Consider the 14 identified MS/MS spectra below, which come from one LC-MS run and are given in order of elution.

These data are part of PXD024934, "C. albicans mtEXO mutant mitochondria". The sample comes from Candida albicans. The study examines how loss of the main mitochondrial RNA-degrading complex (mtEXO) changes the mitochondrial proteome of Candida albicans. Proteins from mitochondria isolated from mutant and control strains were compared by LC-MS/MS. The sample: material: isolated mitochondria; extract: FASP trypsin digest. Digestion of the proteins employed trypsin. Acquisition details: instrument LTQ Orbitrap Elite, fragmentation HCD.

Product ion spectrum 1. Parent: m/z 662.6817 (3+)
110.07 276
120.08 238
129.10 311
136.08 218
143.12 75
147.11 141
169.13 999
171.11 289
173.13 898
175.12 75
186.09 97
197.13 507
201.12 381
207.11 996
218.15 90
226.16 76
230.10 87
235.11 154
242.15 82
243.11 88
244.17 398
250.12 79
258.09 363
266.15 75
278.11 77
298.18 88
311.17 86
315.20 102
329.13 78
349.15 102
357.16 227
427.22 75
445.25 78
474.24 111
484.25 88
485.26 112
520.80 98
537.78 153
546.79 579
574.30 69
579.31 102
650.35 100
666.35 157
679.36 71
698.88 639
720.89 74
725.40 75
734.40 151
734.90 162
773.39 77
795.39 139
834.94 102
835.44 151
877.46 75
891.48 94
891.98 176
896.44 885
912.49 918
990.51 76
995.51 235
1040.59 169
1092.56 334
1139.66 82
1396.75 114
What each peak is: 175.12 y1; 445.25 y4; 574.30 y5; 912.49 y8; 1040.59 y9; 520.80 y9^2; 1139.66 y10; 650.35 y11^2; 1396.75 y12; 698.88 y12^2; 734.40 y13^2; 171.11 b2; 242.15 b3; 537.78 b10^2; 725.40 y13-18^2; 143.12 a2; 243.11 internal GAN; 329.13 internal APC[+57.0215]; 349.15 internal ANY; 357.16 internal PC[+57.0215]V; 485.26 internal PC[+57.0215]VK; 136.08 imm(Y); 734.90 y13^2 isotope
Candidate sequences: {"LGANYAPC[+57.0215]VKPQLEAAQR": "very high"}
Elemental formula: C86H140N26O26S
Backbone bonds with an ion: 11 of 17

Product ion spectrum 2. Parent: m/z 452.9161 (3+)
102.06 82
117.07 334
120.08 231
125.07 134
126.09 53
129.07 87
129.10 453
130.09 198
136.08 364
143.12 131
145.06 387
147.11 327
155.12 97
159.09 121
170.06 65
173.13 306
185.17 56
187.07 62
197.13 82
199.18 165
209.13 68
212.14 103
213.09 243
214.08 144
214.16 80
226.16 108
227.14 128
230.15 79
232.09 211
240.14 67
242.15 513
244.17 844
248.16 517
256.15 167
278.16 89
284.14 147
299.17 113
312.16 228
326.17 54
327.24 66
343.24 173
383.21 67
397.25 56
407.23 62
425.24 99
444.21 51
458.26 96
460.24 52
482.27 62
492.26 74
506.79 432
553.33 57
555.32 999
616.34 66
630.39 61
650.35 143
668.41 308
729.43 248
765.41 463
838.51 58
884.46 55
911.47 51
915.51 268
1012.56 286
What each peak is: 147.11 y1; 248.16 y2; 460.24 y4; 616.34 y5; 729.43 y6; 915.51 y7; 458.26 y7^2; 1012.56 y8; 506.79 y8^2; 145.06 b2; 232.09 b3; 129.10 y1-18; 130.09 y1-17; 230.15 y2-18; 214.08 b3-18; 117.07 a2; 482.27 internal LRPD; 553.33 internal PWLR; 765.41 internal PWLRPD; 159.09 imm(W)
Candidate sequences: {"SGSLPWLRPDTK": "very high"}
Elemental formula: C61H97N17O18
Backbone bonds with an ion: 9 of 11
Apparently also in the isolation window: KGEEIEIVGGFDKPYK (4+, m/z 452.99): 407.23 y3; 444.21 b4; 650.35 y5; 911.47 y8

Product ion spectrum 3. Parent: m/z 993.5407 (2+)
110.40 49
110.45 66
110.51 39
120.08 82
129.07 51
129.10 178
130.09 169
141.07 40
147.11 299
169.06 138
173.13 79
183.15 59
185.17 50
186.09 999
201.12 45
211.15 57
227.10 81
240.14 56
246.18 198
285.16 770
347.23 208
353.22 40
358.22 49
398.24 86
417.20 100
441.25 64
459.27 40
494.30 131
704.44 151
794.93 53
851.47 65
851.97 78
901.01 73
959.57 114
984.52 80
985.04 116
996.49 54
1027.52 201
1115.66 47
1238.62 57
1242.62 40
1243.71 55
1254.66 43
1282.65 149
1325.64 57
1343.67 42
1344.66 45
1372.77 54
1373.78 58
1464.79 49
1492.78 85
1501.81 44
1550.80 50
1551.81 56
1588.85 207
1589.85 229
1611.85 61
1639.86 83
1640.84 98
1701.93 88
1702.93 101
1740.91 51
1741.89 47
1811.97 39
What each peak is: 147.11 y1; 246.18 y2; 347.23 y3; 494.30 y4; 704.44 y6; 959.57 y9; 1115.66 y10; 1243.71 y11; 1372.77 y12; 1501.81 y13; 1588.85 y14; 794.93 y14^2; 1701.93 y15; 851.47 y15^2; 901.01 y16^2; 186.09 b2; 285.16 b3; 398.24 b4; 1027.52 b9; 1282.65 b12; 1492.78 b14; 1639.86 b15; 1740.91 b16; 129.10 y1-18; 130.09 y1-17; 169.06 b2-17; 1254.66 a12; 1464.79 a14; 985.04 precursor-17^2; 173.13 internal IS-28; 183.15 internal PL-28; 201.12 internal IS; 211.15 internal PL; 358.22 internal PLF; 459.27 internal TPLF; 120.08 imm(F); 851.97 y15^2 isotope; 1373.78 y12 isotope; 1589.85 y14 isotope; 1702.93 y15 isotope
Candidate sequences: {"GQVISEEQRPGTPLFTVK": "very high"}
Elemental formula: C88H144N24O28
Backbone bonds with an ion: 13 of 17

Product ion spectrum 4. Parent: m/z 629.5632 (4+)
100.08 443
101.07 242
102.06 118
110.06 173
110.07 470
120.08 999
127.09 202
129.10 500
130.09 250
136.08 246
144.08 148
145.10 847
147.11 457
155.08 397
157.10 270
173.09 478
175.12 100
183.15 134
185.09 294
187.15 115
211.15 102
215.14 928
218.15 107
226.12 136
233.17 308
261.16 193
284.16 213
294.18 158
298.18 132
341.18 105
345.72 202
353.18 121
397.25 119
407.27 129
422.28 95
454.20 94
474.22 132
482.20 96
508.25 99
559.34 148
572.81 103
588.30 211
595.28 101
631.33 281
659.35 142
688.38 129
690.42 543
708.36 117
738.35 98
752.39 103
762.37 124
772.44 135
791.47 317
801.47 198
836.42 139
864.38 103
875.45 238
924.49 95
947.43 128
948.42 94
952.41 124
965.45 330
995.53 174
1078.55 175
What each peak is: 147.11 y1; 422.28 y3; 559.34 y4; 688.38 y5; 801.47 y6; 173.09 b2; 129.10 y1-18; 130.09 y1-17; 155.08 b2-18; 226.12 b3-18; 145.10 a2; 101.07 imm(Q); 102.06 imm(E); 110.07 imm(H); 120.08 imm(F)
Candidate sequences: {"ATAGDTHLGGQDFDTNLLEHFKK": "high"}
Elemental formula: C110H167N31O37
Backbone bonds with an ion: 6 of 22
Apparently also in the isolation window: QEHLTEGSTLTPSVIFK (3+, m/z 629.67): 294.18 y2; 407.27 y3; 508.25 b4; 690.42 y6; 738.35 b6; 791.47 y7

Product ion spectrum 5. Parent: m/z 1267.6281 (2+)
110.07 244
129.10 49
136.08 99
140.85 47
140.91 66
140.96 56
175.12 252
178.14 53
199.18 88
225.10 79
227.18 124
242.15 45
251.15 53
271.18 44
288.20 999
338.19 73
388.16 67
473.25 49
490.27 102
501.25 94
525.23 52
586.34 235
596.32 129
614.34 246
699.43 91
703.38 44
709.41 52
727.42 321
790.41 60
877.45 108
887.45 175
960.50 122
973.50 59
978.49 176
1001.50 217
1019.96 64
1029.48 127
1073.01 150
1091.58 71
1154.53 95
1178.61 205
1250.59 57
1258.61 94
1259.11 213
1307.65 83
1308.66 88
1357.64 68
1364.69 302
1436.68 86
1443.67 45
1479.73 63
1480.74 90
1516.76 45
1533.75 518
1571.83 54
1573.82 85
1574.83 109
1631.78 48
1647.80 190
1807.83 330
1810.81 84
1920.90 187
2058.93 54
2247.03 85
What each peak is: 175.12 y1; 288.20 y2; 490.27 y4; 703.38 y6; 790.41 y7; 877.45 y8; 978.49 y9; 1091.58 y10; 1178.61 y11; 1307.65 y12; 1533.75 y14; 1647.80 y15; 1807.83 y16; 1920.90 y17; 1029.48 y18^2; 1073.01 y19^2; 1154.53 y20^2; 227.18 b2; 614.34 b5; 727.42 b6; 887.45 b7; 1001.50 b8; 1443.67 b12; 2247.03 b20; 271.18 y2-17; 596.32 b5-18; 709.41 b6-18; 199.18 a2; 586.34 a5; 699.43 a6; 973.50 a8; 1258.61 precursor-18^2; 1259.11 precursor-17^2; 225.10 internal SH; 251.15 internal HL; 338.19 internal SHL; 388.16 internal YSH; 501.25 internal LYSH; 525.23 internal HLC[+57.0215]N; 110.07 imm(H); 136.08 imm(Y); 1308.66 y12 isotope
Candidate sequences: {"ILYSHLC[+57.0215]NPEESLTSSNVSDIR": "high"}
Elemental formula: C107H172N30O39S
Backbone bonds with an ion: 17 of 21

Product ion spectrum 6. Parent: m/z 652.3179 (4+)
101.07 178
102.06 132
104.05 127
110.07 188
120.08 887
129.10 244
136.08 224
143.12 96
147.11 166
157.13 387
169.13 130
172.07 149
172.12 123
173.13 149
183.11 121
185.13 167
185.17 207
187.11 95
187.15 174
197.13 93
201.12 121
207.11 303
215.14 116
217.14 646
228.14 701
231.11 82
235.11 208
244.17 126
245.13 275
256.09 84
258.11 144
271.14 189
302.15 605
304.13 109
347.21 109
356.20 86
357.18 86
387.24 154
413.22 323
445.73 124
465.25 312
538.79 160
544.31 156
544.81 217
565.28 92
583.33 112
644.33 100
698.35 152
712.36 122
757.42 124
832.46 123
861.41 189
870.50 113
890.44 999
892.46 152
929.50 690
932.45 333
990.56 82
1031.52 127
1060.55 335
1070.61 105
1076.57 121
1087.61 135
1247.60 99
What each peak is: 147.11 y1; 413.22 y3; 207.11 y3^2; 583.33 y5; 698.35 y6; 861.41 y7; 932.45 y8; 1031.52 y9; 1247.60 y11; 185.13 b2; 356.20 b4; 712.36 b8; 129.10 y1-18; 157.13 a2; 228.14 internal GVA; 258.11 internal AAD; 271.14 internal NGV; 357.18 internal VAAD; 101.07 imm(Q); 102.06 imm(E); 110.07 imm(H); 120.08 imm(F); 136.08 imm(Y)
Candidate sequences: {"ALNGVAADVQGTDFSEVAYDAVHEK": "high"}
Elemental formula: C113H172N30O41
Backbone bonds with an ion: 11 of 24
Apparently also in the isolation window: MIGLPLDENFR (2+, m/z 652.84): 245.13 b2; 302.15 b3; 565.28 y4; 890.44 y7; 1060.55 y9

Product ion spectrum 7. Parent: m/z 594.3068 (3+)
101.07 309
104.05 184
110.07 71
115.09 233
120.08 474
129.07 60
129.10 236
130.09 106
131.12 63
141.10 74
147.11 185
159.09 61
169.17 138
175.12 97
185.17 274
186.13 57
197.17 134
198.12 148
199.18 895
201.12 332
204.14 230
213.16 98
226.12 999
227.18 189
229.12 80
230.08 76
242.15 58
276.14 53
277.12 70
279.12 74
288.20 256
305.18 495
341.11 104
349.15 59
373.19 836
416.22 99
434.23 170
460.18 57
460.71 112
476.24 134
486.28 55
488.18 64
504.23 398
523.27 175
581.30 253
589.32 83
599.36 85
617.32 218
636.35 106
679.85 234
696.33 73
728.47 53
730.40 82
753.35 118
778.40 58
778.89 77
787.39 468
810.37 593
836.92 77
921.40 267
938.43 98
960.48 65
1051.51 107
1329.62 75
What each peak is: 147.11 y1; 204.14 y2; 305.18 y3; 434.23 y4; 581.30 y5; 696.33 y6; 753.35 y7; 810.37 y8; 938.43 y9; 1051.51 y10; 1329.62 y12; 227.18 b2; 599.36 b5; 730.40 b6; 129.10 y1-18; 130.09 y1-17; 186.13 y2-18; 416.22 y4-18; 921.40 y9-17; 460.71 y9-18^2; 199.18 a2; 230.08 internal GGD; 373.19 internal PQF; 486.28 internal IPQF; 504.23 internal PQFM; 617.32 internal PQFML; 101.07 imm(Q); 104.05 imm(M); 120.08 imm(F)
Candidate sequences: {"IIPQFMLQGGDFETGK": "very high"}
Elemental formula: C81H125N19O24S
Backbone bonds with an ion: 13 of 15

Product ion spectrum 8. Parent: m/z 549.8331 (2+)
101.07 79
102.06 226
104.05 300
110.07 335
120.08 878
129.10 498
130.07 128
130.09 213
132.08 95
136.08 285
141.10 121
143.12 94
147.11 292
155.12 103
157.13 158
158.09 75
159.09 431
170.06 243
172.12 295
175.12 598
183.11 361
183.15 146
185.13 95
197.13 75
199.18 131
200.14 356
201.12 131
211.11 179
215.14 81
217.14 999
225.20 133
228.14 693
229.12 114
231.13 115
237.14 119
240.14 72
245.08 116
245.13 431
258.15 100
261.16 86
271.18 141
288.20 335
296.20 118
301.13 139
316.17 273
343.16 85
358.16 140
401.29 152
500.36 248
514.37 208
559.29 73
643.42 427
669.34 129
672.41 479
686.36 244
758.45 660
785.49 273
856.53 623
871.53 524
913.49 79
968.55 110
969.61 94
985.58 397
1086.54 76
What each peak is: 175.12 y1; 288.20 y2; 401.29 y3; 514.37 y4; 643.42 y5; 758.45 y6; 871.53 y7; 985.58 y8; 228.14 b2; 158.09 y1-17; 271.18 y2-17; 968.55 y8-17; 211.11 b2-17; 200.14 a2; 343.16 internal NID; 358.16 internal IDE; 102.06 imm(E)
Candidate sequences: {"INIDELILR": "very high"}
Elemental formula: C49H87N13O15
Backbone bonds with an ion: 8 of 8
Apparently also in the isolation window: MLAIGDVILR (2+, m/z 550.83): 245.13 b2; 316.17 b3; 500.36 y4; 672.41 y6; 785.49 y7; 856.53 y8

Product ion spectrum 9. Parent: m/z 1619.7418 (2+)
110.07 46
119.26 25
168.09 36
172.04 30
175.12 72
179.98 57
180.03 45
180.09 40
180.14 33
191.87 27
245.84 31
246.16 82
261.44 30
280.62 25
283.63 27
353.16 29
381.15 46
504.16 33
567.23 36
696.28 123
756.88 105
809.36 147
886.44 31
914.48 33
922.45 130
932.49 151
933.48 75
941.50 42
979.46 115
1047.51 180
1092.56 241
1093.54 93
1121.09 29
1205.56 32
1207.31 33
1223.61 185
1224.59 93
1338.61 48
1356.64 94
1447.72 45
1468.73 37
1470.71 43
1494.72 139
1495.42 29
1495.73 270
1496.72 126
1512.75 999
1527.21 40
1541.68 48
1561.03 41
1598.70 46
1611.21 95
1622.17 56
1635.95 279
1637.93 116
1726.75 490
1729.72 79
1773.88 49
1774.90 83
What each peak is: 175.12 y1; 246.16 y2; 932.49 y9; 1047.51 y10; 1512.75 y14; 756.88 y14^2; 381.15 b4; 567.23 b5; 696.28 b6; 809.36 b7; 922.45 b8; 979.46 b9; 1092.56 b10; 1223.61 b11; 1726.75 b15; 914.48 y9-18; 1494.72 y14-18; 1495.73 y14-17; 1205.56 b11-18; 353.16 a4; 1611.21 precursor-17^2; 504.16 internal PC[+57.0215]MD; 110.07 imm(H)
Candidate sequences: {"GEGHWEILGIMPC[+57.0215]MDPPRDDTAATVNEAR": "high"}
Elemental formula: C136H212N40O46S3
Backbone bonds with an ion: 13 of 28

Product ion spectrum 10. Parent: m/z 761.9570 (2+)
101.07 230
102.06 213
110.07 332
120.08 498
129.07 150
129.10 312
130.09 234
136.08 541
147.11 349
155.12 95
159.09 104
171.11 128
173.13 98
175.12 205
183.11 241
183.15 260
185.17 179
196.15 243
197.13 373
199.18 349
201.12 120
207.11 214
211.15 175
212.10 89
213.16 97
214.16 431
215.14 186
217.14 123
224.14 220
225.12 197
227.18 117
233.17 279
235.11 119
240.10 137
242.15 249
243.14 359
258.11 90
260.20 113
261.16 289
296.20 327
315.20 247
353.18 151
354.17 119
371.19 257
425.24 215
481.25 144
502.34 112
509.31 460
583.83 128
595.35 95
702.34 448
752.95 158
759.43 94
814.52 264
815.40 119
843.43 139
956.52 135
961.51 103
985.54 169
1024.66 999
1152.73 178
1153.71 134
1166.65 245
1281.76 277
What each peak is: 175.12 y1; 502.34 y4; 814.52 y7; 1024.66 y9; 1152.73 y10; 1281.76 y11; 242.15 b2; 371.19 b3; 224.14 b2-18; 225.12 b2-17; 353.18 b3-18; 354.17 b3-17; 481.25 b4-18; 101.07 a1; 214.16 a2; 752.95 precursor-18^2; 102.06 imm(E)
Candidate sequences: {"QLEQPIAQILLTR": "very high"}
Elemental formula: C68H119N19O20
Backbone bonds with an ion: 6 of 12

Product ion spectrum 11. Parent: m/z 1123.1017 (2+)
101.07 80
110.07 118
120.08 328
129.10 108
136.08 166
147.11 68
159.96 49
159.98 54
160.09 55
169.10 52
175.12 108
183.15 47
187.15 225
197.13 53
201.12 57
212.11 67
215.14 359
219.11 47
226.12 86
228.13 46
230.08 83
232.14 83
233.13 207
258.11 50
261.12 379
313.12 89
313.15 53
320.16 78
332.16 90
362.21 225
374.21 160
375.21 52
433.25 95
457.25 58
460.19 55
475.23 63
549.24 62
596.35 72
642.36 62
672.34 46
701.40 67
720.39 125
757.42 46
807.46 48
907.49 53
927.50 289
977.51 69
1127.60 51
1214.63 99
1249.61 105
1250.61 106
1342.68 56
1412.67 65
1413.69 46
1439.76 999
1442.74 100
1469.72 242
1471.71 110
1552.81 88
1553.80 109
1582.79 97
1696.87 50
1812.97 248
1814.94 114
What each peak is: 175.12 y1; 232.14 y2; 475.23 y4; 701.40 y6; 927.50 y8; 1127.60 y10; 1214.63 y11; 1439.76 y13; 720.39 y13^2; 1812.97 y16; 215.14 b2; 362.21 b3; 433.25 b4; 197.13 b2-18; 187.15 a2; 169.10 internal AP; 201.12 internal SL; 219.11 internal FA; 226.12 internal PQ; 228.13 internal IN; 233.13 internal PY-28; 261.12 internal PY; 313.15 internal PQS; 332.16 internal APY; 374.21 internal PYL; 101.07 imm(Q); 120.08 imm(F); 136.08 imm(Y)
Candidate sequences: {"TLFAPYLPQSSLPELINEGR": "very high"}
Elemental formula: C103H161N25O31
Backbone bonds with an ion: 11 of 19

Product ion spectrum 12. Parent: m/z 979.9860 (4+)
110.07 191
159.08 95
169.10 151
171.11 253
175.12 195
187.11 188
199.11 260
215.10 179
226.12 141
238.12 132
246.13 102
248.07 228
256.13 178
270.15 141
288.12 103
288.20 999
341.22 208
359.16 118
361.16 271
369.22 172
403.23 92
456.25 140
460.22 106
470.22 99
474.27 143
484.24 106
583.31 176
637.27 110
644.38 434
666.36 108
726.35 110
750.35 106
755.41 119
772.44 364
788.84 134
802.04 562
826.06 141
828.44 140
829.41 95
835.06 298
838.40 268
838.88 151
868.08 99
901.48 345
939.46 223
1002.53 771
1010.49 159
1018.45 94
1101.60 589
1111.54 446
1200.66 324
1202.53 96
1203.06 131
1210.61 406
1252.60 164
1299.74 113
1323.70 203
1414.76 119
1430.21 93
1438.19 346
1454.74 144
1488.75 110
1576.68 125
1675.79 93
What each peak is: 175.12 y1; 288.20 y2; 403.23 y3; 474.27 y4; 644.38 y6; 772.44 y7; 901.48 y8; 1002.53 y9; 1101.60 y10; 1200.66 y11; 1299.74 y12; 1414.76 y13; 215.10 b2; 470.22 b5; 583.31 b6; 835.06 b23^3; 939.46 b26^3; 755.41 y7-17; 187.11 a2; 159.08 internal TG; 171.11 internal GL; 199.11 internal PT; 238.12 internal PTG-18; 248.07 internal SC[+57.0215]; 256.13 internal PTG; 359.16 internal QTE; 361.16 internal LSC[+57.0215]; 369.22 internal PTGL; 456.25 internal PTGLS; 460.22 internal SC[+57.0215]IV; 110.07 imm(H)
Candidate sequences: {"VDPTGLSC[+57.0215]IVPMASHVDQTEHDLDVVVTEQGLADLR": "high"}
Elemental formula: C166H270N46O59S2
Backbone bonds with an ion: 15 of 35

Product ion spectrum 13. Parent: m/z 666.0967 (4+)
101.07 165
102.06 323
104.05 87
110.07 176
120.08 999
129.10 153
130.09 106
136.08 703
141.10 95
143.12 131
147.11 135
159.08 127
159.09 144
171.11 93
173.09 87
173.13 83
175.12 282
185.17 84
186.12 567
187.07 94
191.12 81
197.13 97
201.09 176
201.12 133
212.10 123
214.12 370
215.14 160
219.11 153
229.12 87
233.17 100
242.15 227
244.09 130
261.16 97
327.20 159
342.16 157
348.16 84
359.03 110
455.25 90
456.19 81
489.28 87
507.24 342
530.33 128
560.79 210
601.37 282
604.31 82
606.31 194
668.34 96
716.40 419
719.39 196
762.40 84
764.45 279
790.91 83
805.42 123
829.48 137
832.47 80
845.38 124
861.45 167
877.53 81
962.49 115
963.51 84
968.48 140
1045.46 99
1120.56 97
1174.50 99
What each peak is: 175.12 y1; 489.28 y4; 604.31 y5; 861.45 y8; 962.49 y9; 1120.56 y11; 560.79 y11^2; 790.91 y15^2; 805.42 b7; 968.48 b8; 606.31 b10-17^2; 762.40 b13-18^2; 348.16 internal FAE; 101.07 imm(Q); 102.06 imm(E); 110.07 imm(H); 120.08 imm(F); 136.08 imm(Y)
Candidate sequences: {"SPEHLIQYLFAELGTTGSIDGEKR": "high"}
Elemental formula: C118H185N31O39
Backbone bonds with an ion: 9 of 23

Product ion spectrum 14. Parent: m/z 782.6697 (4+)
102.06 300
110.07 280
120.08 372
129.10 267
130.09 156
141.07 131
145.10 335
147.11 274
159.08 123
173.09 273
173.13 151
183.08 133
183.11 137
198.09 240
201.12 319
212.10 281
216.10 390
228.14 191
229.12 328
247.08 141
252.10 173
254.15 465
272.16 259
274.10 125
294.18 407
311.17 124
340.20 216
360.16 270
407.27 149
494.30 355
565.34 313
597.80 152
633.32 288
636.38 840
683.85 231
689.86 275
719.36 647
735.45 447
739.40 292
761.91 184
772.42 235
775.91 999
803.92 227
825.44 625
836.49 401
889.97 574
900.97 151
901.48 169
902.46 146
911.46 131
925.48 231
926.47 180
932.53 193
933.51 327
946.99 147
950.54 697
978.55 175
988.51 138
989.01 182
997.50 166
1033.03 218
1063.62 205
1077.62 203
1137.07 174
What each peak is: 147.11 y1; 294.18 y2; 407.27 y3; 494.30 y4; 565.34 y5; 636.38 y6; 735.45 y7; 836.49 y8; 950.54 y9; 1063.62 y10; 173.09 b2; 683.85 b13^2; 719.36 b14^2; 775.91 b15^2; 825.44 b16^2; 889.97 b17^2; 925.48 b18^2; 997.50 b20^2; 1033.03 b21^2; 129.10 y1-18; 130.09 y1-17; 932.53 y9-18; 933.51 y9-17; 988.51 b20-18^2; 145.10 a2; 141.07 internal AS-18; 159.08 internal AS; 173.13 internal TV-28; 183.11 internal TV-18; 198.09 internal NT-18; 201.12 internal TV; 212.10 internal PN; 216.10 internal NT; 228.14 internal LN; 229.12 internal VE; 254.15 internal TVA-18; 272.16 internal TVA; 340.20 internal PNK; 102.06 imm(E); 110.07 imm(H); 120.08 imm(F); 989.01 b20-18^2 isotope
Candidate sequences: {"TAPNKFEALAAHDAIVEASGALNTVAASLFK": "very high"}
Elemental formula: C140H223N37O44
Backbone bonds with an ion: 18 of 30